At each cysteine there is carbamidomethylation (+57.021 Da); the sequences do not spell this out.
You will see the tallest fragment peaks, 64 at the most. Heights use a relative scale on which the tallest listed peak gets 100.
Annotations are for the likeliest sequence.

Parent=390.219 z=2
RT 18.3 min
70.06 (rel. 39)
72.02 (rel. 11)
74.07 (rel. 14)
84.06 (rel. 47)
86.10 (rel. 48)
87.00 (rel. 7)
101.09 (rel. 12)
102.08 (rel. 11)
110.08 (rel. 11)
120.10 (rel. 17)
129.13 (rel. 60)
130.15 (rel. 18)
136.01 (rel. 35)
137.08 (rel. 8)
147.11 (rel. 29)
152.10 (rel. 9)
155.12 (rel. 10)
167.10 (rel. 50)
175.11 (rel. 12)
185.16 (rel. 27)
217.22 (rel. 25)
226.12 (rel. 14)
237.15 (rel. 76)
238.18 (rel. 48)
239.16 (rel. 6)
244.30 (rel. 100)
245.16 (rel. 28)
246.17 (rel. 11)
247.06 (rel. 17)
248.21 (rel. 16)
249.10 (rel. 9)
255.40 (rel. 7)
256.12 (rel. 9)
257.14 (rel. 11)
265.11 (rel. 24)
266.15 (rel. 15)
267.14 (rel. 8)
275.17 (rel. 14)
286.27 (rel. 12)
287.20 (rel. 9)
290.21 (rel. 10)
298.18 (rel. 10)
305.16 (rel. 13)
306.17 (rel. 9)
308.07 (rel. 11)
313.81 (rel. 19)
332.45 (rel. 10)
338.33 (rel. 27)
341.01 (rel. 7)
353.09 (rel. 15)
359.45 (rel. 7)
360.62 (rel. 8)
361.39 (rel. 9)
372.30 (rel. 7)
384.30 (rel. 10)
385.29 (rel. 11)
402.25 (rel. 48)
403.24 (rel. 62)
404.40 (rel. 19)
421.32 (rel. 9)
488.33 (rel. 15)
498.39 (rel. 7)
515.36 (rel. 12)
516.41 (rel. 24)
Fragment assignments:
147.11,y1
305.16,y3
402.25,y4
515.36,y5
265.11,b2
129.13,y1-H2O
498.39,y5-NH3
247.06,b2-H2O
74.07,a1
237.15,a2
70.06,imm(P)
86.10,imm(L/I)
136.01,imm(Y)
Likeliest peptide: TYIPGTK
Certainty: very strong
Theoretical neutral mass: 778.4225 Da
Share of listed intensity explained: 32%
Backbone bonds with an ion: 4 of 6
Protein: Cytochrome c, putative (TGME49_219750, A0A125YIF5)
Taxon: Toxoplasma gondii
Precursor neutral mass: 778.423 Da

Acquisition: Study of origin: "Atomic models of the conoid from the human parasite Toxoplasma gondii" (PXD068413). The analysed material came from Toxoplasma gondii. The peptides result from digestion with trypsin. The instrument in this experiment was Orbitrap Eclipse. Low-resolution MS/MS; allow 0.5 m/z on fragment masses.